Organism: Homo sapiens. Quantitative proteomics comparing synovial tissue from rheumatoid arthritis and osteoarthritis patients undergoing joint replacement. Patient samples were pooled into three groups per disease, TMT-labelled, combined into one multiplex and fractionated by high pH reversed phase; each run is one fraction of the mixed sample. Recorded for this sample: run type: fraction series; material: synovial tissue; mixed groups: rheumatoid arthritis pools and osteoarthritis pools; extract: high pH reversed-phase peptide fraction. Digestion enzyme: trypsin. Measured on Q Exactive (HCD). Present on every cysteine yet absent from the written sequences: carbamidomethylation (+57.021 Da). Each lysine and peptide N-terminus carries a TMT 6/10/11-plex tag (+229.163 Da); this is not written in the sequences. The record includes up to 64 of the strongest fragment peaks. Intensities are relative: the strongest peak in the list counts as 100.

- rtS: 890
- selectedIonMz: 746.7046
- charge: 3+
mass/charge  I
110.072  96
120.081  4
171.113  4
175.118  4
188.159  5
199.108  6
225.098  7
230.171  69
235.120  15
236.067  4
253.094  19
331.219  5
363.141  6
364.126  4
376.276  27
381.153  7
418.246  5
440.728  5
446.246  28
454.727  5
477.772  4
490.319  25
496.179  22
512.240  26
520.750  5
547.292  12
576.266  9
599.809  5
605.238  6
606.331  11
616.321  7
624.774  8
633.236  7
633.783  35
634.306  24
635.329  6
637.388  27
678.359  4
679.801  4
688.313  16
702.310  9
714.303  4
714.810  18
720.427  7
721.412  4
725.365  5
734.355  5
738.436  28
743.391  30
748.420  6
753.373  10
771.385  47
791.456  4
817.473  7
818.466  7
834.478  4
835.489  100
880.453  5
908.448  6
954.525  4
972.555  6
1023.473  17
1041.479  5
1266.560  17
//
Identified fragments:
Imm-H	110.072
Imm-F	120.081
PT-CO internal	171.113
PT internal	199.108
SH internal	225.098
whole tag	230.171
HP internal	235.120
HD internal	253.094
b1	331.219
y1	376.276
HDQ internal	381.153
y5²⁺	418.246
b2	446.246
b6²⁺	454.727
y6-H2O²⁺	477.772
y2	490.319
HDQD internal	496.179
b7²⁺	512.240
b3	547.292
b8²⁺	576.266
y8-NH3²⁺	599.809
b4-H2O	616.321
b9-H2O²⁺	624.774
b9²⁺	633.783
y3	637.388
b10²⁺	702.310
y4-H2O	720.427
y4-NH3	721.412
y10-H2O²⁺	725.365
y4	738.436
a5	743.391
b5-H2O	753.373
b5	771.385
y5-H2O	817.473
y5-NH3	818.466
y5	835.489
a6	880.453
b6	908.448
y6	972.555
b7	1023.473
b9	1266.560
Possible identities:
* TDTSHHDQDHPTFNK (firm, 99%)
PTMs: only the fixed ones
Theoretical neutral mass: 2237.0867 Da
Error: +2.4 ppm
Matched intensity: 83%
Backbone bonds with an ion: 13 of 14
Source protein: Alpha-1-antitrypsin (SERPINA1, P01009)
Precursor neutral mass: 2237.092 Da